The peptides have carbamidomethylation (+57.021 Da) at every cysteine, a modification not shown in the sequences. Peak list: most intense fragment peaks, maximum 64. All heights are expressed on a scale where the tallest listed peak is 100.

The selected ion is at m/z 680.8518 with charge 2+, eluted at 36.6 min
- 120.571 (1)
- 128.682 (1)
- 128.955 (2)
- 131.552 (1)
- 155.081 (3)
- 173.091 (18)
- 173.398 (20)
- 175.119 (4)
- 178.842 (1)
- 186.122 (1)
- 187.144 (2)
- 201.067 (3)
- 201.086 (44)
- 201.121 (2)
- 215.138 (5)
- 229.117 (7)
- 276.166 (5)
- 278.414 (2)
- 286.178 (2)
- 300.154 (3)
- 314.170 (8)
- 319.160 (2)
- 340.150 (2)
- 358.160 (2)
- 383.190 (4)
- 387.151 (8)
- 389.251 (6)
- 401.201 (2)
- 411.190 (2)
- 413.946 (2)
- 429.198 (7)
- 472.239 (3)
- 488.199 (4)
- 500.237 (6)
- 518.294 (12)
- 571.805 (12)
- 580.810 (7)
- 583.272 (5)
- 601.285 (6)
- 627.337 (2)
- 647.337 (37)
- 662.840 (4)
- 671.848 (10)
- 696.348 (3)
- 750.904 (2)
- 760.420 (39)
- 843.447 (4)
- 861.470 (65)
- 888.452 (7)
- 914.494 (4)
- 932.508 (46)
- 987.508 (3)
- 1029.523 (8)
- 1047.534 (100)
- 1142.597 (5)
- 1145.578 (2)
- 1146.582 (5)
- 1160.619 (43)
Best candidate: AEIDATLEELTR (confidence 99%)
Modifications: none; Theoretical neutral mass: 1359.6882 Da; Mass error: +0.6 ppm; Intensity explained: 85%; Bond coverage: 10 of 11; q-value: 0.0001; Source protein: Phenylalanine--tRNA ligase alpha subunit (pheS, A0A0D8FTR1); Protein's organism: Ferrimicrobium acidiphilum; Measured neutral mass: 1359.689 Da; Order taken from the database: A1-E2
Identified fragments:
173.091	a(2)
175.119	y(1)
187.144	internal TL-CO
201.086	b(2)
215.138	internal TL
229.117	internal ID
276.166	y(2)
286.178	a(3)
300.154	internal IDA
314.170	b(3)
340.150	internal EID-H2O
358.160	internal EID
389.251	y(3)
401.201	a(4)
411.190	b(4)-H2O
429.198	b(4)
472.239	a(5)
500.237	b(5)
518.294	y(4)
571.805	y(10)-H2O++
580.810	y(10)++
583.272	b(6)-H2O
601.285	b(6)
647.337	y(5)
671.848	parent-H2O++
760.420	y(6)
861.470	y(7)
914.494	y(8)-H2O
932.508	y(8)
1029.523	y(9)-H2O
1047.534	y(9)
1142.597	y(10)-H2O
1160.619	y(10)

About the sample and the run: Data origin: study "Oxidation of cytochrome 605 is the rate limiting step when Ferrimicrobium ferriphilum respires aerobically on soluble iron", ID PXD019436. The sample was sourced from Ferrimicrobium acidiphilum DSM 19497. Sample conditions: run type: fraction series; strain: DSM 19497; material: cells; fraction: basic reverse phase fraction 06. Proteins were proteolysed with trypsin. The instrument was Orbitrap Fusion, and the fragmentation method was HCD.